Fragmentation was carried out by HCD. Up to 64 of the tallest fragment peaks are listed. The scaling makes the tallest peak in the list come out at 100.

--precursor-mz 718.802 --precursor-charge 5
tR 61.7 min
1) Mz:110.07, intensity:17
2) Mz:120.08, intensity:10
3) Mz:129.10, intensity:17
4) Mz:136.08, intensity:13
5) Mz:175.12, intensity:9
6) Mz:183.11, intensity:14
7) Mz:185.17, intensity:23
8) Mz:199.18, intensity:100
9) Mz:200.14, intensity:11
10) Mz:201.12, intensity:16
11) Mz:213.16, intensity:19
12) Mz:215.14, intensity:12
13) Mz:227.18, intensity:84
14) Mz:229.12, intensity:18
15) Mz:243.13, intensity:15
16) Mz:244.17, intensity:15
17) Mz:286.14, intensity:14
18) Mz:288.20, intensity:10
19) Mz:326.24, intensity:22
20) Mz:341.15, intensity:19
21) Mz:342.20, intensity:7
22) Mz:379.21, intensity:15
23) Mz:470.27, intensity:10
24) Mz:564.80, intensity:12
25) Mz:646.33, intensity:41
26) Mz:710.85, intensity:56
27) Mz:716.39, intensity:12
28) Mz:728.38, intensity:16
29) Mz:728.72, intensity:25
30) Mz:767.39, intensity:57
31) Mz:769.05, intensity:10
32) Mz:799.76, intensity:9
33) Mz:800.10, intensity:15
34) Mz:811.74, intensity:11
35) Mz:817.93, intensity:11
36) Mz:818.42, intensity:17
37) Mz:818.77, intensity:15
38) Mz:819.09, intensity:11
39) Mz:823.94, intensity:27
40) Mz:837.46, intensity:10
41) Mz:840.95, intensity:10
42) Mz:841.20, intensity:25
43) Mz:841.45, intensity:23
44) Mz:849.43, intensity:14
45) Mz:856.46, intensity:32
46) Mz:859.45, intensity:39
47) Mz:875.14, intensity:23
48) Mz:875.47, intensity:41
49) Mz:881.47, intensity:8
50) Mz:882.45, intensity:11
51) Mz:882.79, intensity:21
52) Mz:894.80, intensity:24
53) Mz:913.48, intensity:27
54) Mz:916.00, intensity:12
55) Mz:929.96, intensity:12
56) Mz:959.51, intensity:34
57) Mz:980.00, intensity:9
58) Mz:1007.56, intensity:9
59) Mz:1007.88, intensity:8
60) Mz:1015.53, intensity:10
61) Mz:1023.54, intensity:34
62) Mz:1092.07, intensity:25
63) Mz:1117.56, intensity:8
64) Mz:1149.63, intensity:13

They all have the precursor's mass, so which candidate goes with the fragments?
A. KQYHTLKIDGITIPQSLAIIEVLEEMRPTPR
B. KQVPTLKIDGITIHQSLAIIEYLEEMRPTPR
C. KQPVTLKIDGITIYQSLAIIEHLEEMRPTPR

B
The matched b and y ions number 4 for A, 18 for B and 10 for C.

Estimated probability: 0.99
Fragment assignments: 767.39 (y12(2+)); 710.85 (y11(2+)); 646.33 (y10(2+)); 859.45 (y14(2+)); 959.51 (y16(2+)); 1023.54 (y17(2+)); 856.46 (y22(3+)); 823.94 (y13(2+)); 1092.07 (y18(2+)); 728.72 (y18(3+) iso1); 894.80 (y23(3+)); 110.07 (imm(H)); 728.38 (y18(3+)); 800.10 (y20(3+) iso1); 379.21 (y6(2+)); 286.14 (int. IDG); 136.08 (imm(Y)); 916.00 (y15(2+)); 564.80 (y9(2+)); 837.46 (y21(3+)); 470.27 (y4); 175.12 (y1); 799.76 (y20(3+))